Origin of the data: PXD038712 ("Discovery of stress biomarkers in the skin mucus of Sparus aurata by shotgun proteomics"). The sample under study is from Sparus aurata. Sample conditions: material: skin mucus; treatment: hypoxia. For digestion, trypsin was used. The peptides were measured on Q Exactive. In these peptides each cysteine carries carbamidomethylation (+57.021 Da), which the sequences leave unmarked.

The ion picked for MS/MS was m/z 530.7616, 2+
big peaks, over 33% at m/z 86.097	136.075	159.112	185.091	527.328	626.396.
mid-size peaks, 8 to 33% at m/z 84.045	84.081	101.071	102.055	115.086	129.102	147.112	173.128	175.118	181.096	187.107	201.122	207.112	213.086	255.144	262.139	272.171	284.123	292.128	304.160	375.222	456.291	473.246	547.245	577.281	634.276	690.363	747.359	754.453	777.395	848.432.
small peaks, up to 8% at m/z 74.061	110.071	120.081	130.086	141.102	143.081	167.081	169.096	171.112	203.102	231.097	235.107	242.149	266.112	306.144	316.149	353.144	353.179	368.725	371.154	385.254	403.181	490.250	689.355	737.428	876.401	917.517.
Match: DPASLSDLDK
Assignment confidence: high
Elemental formula: C44H73N11O19; Mass error: +0.2 ppm; Explained intensity: 37%; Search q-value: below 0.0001; Protein match: Cytosolic phospholipase A2 gamma-like (LOC115595921, A0A671V3E2); Protein positions: 346-355; Species: Sparus aurata; Order taken from the database: none
Peak annotations: imm(K-NH3) 84.08, imm(L/I) 86.10, y1-H2O+ 129.10, y1-NH3+ 130.09, y1+ 147.11, a2+ 185.09, b2+ 213.09, y2+ 262.14, b3-H2O+ 266.11, b3+ 284.12, internal-LSD 316.15, b4-H2O+ 353.14, b4+ 371.15, y3+ 375.22, internal-SLSD 403.18, y9++ 473.25, y4+ 490.25, y5+ 577.28, y6+ 690.36, y7+ 777.40, y8+ 848.43
Apparently also in the isolation window: AAYQVAALPR/2 at m/z 530.30, with b2+ 143.08, y1+ 175.12, y2+ 272.17, b3+ 306.14, y3+ 385.25, y4+ 456.29, y5+ 527.33, y6+ 626.40, y7+ 754.45, y8+ 917.52